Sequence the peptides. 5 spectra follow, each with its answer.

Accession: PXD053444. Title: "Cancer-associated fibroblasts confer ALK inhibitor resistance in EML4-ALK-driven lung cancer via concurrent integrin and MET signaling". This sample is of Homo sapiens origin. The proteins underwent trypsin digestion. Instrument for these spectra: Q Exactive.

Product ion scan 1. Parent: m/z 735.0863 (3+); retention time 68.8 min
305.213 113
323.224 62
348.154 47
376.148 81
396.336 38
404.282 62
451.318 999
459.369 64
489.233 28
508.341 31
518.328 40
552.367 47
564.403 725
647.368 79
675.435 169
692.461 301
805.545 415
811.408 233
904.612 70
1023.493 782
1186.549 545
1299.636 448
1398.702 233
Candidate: TTRFASFPDYLVIQIK[+304.2071], 99%
Marked peaks: 451.318 -> y1, 564.403 -> y2, 692.461 -> y3, 805.545 -> y4, 904.612 -> y5, 811.408 -> b7, 1023.493 -> b9, 1186.549 -> b10, 1299.636 -> b11, 1398.702 -> b12, 675.435 -> y3-NH3, 376.148 -> int. PDY, 489.233 -> int. PDYL, 305.213 -> cleaved tag

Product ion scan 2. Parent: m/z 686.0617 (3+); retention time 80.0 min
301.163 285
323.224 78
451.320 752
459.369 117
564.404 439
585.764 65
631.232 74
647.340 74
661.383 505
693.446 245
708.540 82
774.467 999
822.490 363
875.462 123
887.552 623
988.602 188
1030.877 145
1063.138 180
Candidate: [+304.2071]-LNELLTNMEELK[+304.2071] picked at isotope +1, 99%
Marked peaks: 451.320 -> y1, 564.404 -> y2, 693.446 -> y3, 822.490 -> y4, 661.383 -> b3, 774.467 -> b4, 887.552 -> b5, 988.602 -> b6

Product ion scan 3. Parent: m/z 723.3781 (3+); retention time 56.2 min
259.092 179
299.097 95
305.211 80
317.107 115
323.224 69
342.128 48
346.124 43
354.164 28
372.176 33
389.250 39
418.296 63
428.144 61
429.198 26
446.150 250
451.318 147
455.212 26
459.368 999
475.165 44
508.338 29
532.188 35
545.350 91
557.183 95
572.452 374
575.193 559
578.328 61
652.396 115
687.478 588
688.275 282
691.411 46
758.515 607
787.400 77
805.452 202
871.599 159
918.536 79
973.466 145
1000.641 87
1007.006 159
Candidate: [+304.2071]-LC[+57.0215]LNIC[+57.0215]VGESGDRLTR picked at isotope +1, 90%
Marked peaks: 389.250 -> y3, 545.350 -> y4, 418.296 -> b1, 578.328 -> b2, 691.411 -> b3, 805.452 -> b4, 918.536 -> b5, 787.400 -> y7-NH3, 973.466 -> y9-NH3, 305.211 -> cleaved tag

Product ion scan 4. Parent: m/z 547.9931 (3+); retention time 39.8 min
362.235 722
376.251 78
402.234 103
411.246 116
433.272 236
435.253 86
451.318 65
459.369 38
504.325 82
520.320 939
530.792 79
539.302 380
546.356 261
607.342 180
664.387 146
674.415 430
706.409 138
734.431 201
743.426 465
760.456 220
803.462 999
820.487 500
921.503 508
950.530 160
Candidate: [+304.2071]-AGLQFPVGRVHR picked at isotope +1, 99%
Marked peaks: 411.246 -> y3, 820.487 -> y7, 376.251 -> b1, 433.272 -> b2, 546.356 -> b3, 674.415 -> b4, 607.342 -> y5-NH3, 706.409 -> y6-NH3, 402.234 -> y7-NH3(2+), 950.530 -> y8-NH3

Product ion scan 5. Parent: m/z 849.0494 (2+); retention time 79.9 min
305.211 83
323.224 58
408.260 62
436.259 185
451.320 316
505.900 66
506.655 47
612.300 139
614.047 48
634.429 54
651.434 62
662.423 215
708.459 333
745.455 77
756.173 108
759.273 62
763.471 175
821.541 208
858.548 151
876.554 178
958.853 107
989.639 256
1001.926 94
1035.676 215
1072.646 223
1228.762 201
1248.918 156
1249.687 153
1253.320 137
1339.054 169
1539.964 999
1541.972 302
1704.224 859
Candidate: [+304.2071]-MLITILGTVK[+304.2071], 99%
Marked peaks: 451.320 -> y1, 651.434 -> y3, 708.459 -> y4, 821.541 -> y5, 1035.676 -> y7, 436.259 -> b1, 662.423 -> b3, 763.471 -> b4, 876.554 -> b5, 989.639 -> b6, 745.455 -> b4-H2O, 858.548 -> b5-H2O, 1228.762 -> b9-H2O, 408.260 -> a1, 634.429 -> a3